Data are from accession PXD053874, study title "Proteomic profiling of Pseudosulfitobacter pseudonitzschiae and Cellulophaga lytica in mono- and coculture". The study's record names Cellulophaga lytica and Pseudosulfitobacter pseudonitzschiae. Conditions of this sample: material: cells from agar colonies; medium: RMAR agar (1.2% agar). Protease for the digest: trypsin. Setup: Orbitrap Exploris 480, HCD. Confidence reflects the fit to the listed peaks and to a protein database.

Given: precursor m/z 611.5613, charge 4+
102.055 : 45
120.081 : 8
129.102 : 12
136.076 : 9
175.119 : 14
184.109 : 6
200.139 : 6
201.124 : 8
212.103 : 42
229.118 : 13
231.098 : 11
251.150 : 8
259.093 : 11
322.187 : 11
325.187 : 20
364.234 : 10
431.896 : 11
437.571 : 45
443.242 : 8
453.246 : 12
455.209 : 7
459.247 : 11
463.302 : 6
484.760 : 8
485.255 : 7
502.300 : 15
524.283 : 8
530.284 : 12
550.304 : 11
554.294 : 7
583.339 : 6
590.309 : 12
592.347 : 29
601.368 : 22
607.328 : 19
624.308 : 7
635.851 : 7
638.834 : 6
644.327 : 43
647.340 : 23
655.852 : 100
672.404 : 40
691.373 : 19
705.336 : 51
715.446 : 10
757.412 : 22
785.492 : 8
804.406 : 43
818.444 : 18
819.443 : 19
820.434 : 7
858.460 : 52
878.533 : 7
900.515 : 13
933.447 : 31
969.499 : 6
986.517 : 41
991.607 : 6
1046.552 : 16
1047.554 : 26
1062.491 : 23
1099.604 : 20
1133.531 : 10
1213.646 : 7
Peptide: KQWFDVEEAPNLQTINAHFR
P(correct): 0.99
Runners-up: n/a
PTMs: none | Theoretical neutral mass: 2442.2080 Da | Mass error: +3.3 ppm | Share of listed intensity explained: 71%
Ions assigned: {"655.85": "y11 2+", "858.46": "y7", "705.34": "b5", "437.57": "y11 3+", "102.06": "imm. E", "644.33": "y5", "804.41": "b6", "212.10": "internal-PN", "986.52": "y8", "933.45": "b7", "647.34": "y11-NH3 2+", "1062.49": "b8", "757.41": "y6", "325.19": "internal-PNL", "1099.60": "y9", "691.37": "y12 2+", "607.33": "y10 2+", "175.12": "y1", "229.12": "internal-VE", "590.31": "b4", "530.28": "y4", "453.25": "internal-PNLQ", "259.09": "internal-EE", "322.19": "y2", "459.25": "y3", "550.30": "y9 2+", "231.10": "internal-EE-CO", "1133.53": "b9", "201.12": "internal-VE-CO", "443.24": "b3", "120.08": "b2-H2O 2+", "484.76": "y8-H2O 2+", "554.29": "internal-PNLQT", "1213.65": "y10", "485.26": "y8-NH3 2+", "184.11": "internal-PN-CO", "969.50": "y8-NH3"}